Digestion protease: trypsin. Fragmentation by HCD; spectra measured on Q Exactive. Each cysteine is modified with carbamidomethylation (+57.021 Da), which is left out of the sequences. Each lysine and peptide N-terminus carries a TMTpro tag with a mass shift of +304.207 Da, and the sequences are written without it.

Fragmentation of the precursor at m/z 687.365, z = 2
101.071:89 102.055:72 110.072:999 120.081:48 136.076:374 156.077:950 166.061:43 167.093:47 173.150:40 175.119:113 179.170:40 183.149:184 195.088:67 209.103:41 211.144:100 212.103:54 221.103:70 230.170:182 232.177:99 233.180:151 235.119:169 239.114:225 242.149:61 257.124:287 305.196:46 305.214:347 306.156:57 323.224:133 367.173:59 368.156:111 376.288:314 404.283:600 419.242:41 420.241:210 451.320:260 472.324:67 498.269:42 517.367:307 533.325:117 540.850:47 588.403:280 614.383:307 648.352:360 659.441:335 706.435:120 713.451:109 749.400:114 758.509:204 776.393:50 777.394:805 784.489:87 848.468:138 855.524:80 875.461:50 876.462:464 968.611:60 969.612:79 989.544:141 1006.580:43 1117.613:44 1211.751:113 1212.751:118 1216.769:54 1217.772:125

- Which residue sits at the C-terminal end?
  H = histidine.

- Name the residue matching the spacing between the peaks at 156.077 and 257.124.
  The two peaks differ by 101.047; this matches threonine (T), residue mass 101.048.

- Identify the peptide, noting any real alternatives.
  1. DLDEVLQTH (prob. 0.99)

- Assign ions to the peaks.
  {"101.071": "imm(Q)", "102.055": "imm(E)", "110.072": "imm(H)", "156.077": "y_1", "239.114": "y_2-H2O", "242.149": "internal-LQ", "257.124": "y_2", "305.214": "cleaved tag", "367.173": "y_3-H2O", "368.156": "y_3-NH3", "420.241": "b_1", "498.269": "y_4", "533.325": "b_2", "648.352": "b_3", "749.400": "a_4", "777.394": "b_4", "848.468": "a_5", "876.462": "b_5", "989.544": "b_6", "1117.613": "b_7"}

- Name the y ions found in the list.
  y1, y2 and y4.

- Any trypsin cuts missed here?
  Missed cleavages: none.

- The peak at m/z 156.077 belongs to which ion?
  The peak at m/z 156.077 is assigned to y_1, which represents the last residue (H), charge 1+.